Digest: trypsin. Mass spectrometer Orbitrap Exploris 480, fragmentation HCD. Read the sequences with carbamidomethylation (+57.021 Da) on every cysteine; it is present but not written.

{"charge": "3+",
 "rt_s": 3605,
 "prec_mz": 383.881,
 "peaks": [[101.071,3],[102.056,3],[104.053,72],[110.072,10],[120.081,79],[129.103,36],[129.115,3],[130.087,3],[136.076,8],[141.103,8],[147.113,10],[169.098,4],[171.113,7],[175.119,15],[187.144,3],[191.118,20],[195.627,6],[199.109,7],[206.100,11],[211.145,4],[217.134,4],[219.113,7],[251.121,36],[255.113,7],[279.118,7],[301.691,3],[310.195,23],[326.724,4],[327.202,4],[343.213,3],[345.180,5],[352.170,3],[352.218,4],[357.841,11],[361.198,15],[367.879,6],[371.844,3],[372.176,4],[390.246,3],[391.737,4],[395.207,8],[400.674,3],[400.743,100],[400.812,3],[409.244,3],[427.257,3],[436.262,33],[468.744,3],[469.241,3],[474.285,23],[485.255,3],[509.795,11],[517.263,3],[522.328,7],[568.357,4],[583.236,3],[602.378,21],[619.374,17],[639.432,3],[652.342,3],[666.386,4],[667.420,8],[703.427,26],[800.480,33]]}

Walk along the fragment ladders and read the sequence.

Precursor: m/z 383.881; charge: 3+; neutral mass: 1148.621 Da.

The y ions, taken from the C-terminus, build up from water plus a proton (19.018):
y1 175.119: +156.101 = R
y2 361.198: +186.079 = W
y3 474.285: +113.087 = L/I
y4 602.378: +128.093 = K
y5 703.427: +101.049 = T
y6 800.480: +97.053 = P
From the final y ion to the full peptide (MH+): 349.15 = a gap that fits W + Y (order open)

Putting the steps together: (349.15 Da)PTKLWR. This is not a full sequence. Any L could be I.

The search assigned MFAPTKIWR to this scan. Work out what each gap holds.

The gap of 349.15 is MFA, calculated 349.146.
Whole peptide: calculated 1148.616 Da, measured 1148.621.

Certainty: 99%
Peak assignments:
104.053 → imm(M)
120.081 → imm(F)
129.115 → imm(R)
141.103 → int. AP-CO
169.098 → int. AP
171.113 → int. PT-CO
175.119 → y1
191.118 → int. FA-CO
199.109 → int. PT
219.113 → int. FA
251.121 → a2
279.118 → b2
301.691 → y4++
327.202 → int. PTK
343.213 → y5-H2O++
352.218 → y5++
361.198 → y2
391.737 → y6-H2O++
400.743 → y6++
427.257 → y7-H2O++
436.262 → y7++
474.285 → y3
509.795 → y8++
602.378 → y4
703.427 → y5
800.480 → y6